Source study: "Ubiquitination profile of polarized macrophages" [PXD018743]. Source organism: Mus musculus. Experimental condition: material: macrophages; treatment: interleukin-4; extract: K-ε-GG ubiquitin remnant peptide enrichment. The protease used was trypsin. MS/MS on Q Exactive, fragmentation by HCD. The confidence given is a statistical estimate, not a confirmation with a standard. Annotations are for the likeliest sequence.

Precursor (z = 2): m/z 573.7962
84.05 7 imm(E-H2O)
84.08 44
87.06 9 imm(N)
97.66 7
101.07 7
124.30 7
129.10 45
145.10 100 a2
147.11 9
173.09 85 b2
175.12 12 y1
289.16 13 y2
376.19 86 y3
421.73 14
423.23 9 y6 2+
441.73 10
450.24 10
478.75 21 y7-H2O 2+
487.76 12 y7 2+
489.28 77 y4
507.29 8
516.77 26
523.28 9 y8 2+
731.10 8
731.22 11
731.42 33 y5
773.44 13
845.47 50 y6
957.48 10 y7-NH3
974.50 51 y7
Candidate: TAENK[GG]LSNR (prob. 99%)
Monoisotopic mass: 1145.5789 Da | Precursor error: -0.9 ppm | Intensity explained: 73% | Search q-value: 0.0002